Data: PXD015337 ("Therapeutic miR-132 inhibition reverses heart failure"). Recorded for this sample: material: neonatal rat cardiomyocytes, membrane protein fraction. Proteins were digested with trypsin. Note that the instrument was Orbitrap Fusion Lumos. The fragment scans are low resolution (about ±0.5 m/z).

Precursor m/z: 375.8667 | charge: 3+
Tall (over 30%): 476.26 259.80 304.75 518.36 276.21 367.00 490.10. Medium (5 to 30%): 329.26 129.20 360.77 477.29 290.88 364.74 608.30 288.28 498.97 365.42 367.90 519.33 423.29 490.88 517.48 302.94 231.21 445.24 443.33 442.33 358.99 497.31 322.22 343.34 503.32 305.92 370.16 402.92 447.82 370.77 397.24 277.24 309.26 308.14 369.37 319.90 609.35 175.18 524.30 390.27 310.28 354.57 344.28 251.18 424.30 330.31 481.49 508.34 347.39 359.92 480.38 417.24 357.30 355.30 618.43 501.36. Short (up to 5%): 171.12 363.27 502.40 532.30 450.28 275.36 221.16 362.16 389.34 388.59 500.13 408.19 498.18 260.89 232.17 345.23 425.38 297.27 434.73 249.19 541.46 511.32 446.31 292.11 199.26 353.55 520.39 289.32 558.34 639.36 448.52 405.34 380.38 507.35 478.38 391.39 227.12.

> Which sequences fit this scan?
1) KMYGQPVFR - 95%

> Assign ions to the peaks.
175.18 -> y1; 259.80 -> y4(2+); 304.75 -> b5(2+); 322.22 -> y2; 370.16 -> prec-H2O(3+); 402.92 -> b7(2+); 423.29 -> b3; 424.30 -> b3 M+1; 476.26 -> b8(2+); 518.36 -> y4; 519.33 -> y4 M+1; 608.30 -> b5; 609.35 -> b5 M+1

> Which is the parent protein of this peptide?
Sodium/calcium exchanger 1 (Slc8a1, Q01728), residues 652 to 660 (shared; other genes: 1).

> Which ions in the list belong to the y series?
y1, y2 and y4.

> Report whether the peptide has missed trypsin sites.
Uncut after K1; total 1.